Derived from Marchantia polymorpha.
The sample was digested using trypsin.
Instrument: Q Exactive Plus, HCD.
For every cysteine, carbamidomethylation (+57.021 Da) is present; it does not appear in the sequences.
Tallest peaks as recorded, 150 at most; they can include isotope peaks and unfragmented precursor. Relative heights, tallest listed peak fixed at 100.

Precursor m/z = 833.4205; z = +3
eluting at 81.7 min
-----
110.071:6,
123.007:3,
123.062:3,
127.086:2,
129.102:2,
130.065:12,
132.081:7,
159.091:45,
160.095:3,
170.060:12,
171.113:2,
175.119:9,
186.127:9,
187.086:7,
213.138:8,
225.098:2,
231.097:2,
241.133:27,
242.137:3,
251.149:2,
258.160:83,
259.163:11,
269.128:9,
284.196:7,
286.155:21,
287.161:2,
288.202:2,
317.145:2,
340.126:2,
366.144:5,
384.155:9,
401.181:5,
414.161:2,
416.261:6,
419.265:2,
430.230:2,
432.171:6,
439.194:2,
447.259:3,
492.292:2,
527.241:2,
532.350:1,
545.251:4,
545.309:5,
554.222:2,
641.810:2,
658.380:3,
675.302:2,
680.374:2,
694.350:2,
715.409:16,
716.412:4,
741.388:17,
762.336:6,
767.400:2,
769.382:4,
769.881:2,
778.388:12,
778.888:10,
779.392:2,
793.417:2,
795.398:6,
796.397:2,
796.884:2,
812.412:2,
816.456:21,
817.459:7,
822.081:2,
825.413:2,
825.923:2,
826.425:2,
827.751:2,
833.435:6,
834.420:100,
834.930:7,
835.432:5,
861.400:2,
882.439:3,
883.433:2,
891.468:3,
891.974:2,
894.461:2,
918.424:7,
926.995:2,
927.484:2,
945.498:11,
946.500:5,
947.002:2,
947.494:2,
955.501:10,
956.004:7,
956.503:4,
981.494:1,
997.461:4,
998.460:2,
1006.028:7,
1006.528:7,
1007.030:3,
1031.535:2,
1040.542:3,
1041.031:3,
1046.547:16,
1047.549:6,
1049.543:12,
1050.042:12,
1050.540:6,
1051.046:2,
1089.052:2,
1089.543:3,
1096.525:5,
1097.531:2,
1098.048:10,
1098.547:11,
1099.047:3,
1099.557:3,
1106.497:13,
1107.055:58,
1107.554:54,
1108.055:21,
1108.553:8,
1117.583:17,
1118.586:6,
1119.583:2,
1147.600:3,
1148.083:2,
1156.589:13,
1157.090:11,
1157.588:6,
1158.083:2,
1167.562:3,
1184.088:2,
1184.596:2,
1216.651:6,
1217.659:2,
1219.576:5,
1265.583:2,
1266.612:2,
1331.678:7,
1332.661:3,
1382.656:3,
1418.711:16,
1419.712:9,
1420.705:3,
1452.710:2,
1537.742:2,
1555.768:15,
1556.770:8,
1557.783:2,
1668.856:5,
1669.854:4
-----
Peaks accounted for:
m/z 175.119: y1 +R
m/z 288.202: y2 +I
m/z 416.261: y3 +Q
m/z 545.309: y4 +E
m/z 715.409: y6 +GL
m/z 816.456: y7 +T
m/z 945.498: y8 +E
m/z 1046.547: y9 +T
m/z 1117.583: y10 +A
m/z 1216.651: y11 +V
m/z 1331.678: y12 +D
m/z 1418.711: y13 +S
m/z 1555.768: y14 +H
m/z 778.388: y14++
m/z 1668.856: y15 +I
m/z 891.468: y16++ +I
m/z 926.995: y17++ +A
m/z 955.501: y18++ +G
m/z 1006.028: y19++ +T
m/z 1049.543: y20++ +S
m/z 1107.055: y21++ +D
m/z 1156.589: y22++ +V
m/z 286.155: b2 +WV
m/z 401.181: b3 +D
m/z 641.810: b12++
m/z 1452.710: b14 +VA
m/z 927.484: y8-H2O
m/z 769.382: y14-H2O++
m/z 1040.542: y20-H2O++
m/z 1041.031: y20-NH3++
m/z 1098.048: y21-H2O++
m/z 1148.083: y22-NH3++
m/z 258.160: a2
m/z 827.751: precursor-NH3+++
m/z 171.113: int(VA)
m/z 225.098: int(HS)
m/z 231.097: int(TE)
m/z 251.149: int(IH)
m/z 317.145: int(STGA)
m/z 340.126: int(HSD)
m/z 439.194: int(HSDV)
m/z 110.071: imm H
m/z 159.091: imm W
m/z 160.095: imm W 13C
m/z 259.163: a2 13C
m/z 287.161: b2 13C
m/z 716.412: y6 13C
m/z 769.881: y14-H2O++ 13C
m/z 778.888: y14++ 13C
m/z 779.392: y14++ 13C2
m/z 817.459: y7 13C
m/z 891.974: y16++ 13C
m/z 946.500: y8 13C
m/z 956.004: y18++ 13C
m/z 956.503: y18++ 13C2
m/z 1006.528: y19++ 13C
m/z 1007.030: y19++ 13C2
m/z 1047.549: y9 13C
m/z 1050.042: y20++ 13C
m/z 1050.540: y20++ 13C2
m/z 1051.046: y20++ 13C3
m/z 1098.547: y21-H2O++ 13C
m/z 1099.047: y21-H2O++ 13C2
m/z 1099.557: y21-H2O++ 13C3
m/z 1107.554: y21++ 13C
m/z 1108.055: y21++ 13C2
m/z 1108.553: y21++ 13C3
m/z 1118.586: y10 13C
m/z 1119.583: y10 13C2
m/z 1157.090: y22++ 13C
m/z 1157.588: y22++ 13C2
m/z 1158.083: y22++ 13C3
m/z 1217.659: y11 13C
m/z 1419.712: y13 13C
m/z 1420.705: y13 13C2
m/z 1556.770: y14 13C
m/z 1557.783: y14 13C2
m/z 1669.854: y15 13C
Matches:
  WVDSTGAIIHSDVATETGLEQIR, probability 99%
Chemical formula: C108H172N30O38; Monoisotopic mass: 2497.2449 Da; Precursor error: -2.1 ppm; Share of listed intensity explained: 64%; Measured neutral mass: 2497.240 Da